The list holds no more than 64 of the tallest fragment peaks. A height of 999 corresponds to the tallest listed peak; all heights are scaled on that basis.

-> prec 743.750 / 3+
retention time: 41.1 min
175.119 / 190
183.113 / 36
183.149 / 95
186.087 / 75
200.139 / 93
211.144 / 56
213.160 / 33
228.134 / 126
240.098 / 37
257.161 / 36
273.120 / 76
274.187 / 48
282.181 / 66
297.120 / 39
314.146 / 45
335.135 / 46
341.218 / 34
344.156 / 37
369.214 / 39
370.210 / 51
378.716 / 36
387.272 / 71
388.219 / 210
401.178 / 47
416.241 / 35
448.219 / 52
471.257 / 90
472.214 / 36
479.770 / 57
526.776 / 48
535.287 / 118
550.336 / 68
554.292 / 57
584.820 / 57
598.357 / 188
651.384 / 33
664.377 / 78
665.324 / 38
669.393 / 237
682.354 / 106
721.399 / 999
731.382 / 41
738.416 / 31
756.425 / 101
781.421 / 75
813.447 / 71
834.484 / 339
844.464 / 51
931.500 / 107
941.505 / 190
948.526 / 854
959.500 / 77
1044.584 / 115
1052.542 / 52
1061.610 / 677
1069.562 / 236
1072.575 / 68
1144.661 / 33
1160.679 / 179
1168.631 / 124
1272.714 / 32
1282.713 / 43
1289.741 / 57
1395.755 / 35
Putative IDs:
* KTSAPIASGQQVLNIGNYLVR, high
Share of listed intensity explained: 89%; Cleavages seen: 16 of 20; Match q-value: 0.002; Neutral mass: 2228.228 Da
Assigned peaks: 175.119 is y1+; 274.187 is y2+; 387.272 is y3+; 550.336 is y4+; 664.377 is y5+; 721.399 is y6+; 834.484 is y7+; 948.526 is y8+; 1061.610 is y9+; 1160.679 is y10+; 388.219 is b4+; 598.357 is b6+; 669.393 is b7+; 756.425 is b8+; 378.716 is b8++; 813.447 is b9+; 941.505 is b10+; 471.257 is b10++; 1069.562 is b11+; 535.287 is b11++; 1168.631 is b12+; 584.820 is b12++; 1395.755 is b14+; 257.161 is y2-NH3+; 931.500 is y8-NH3+; 1044.584 is y9-NH3+; 370.210 is b4-H2O+; 651.384 is b7-H2O+; 738.416 is b8-H2O+; 1052.542 is b11-NH3+; 526.776 is b11-NH3++; 183.149 is int. PI-CO; 186.087 is int. GQ; 200.139 is int. QV-CO; 211.144 is int. PI; 213.160 is int. VL; 228.134 is int. QV; 273.120 is int. SGQ; 282.181 is int. API; 314.146 is int. GQQ; 335.135 is int. GNY; 341.218 is int. QVL; 344.156 is int. ASGQ; 369.214 is int. SAPI; 401.178 is int. SGQQ; 448.219 is int. IGNY; 554.292 is int. PIASGQ

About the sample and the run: Cleaved with trypsin. MS/MS on Orbitrap Fusion, fragmentation by HCD.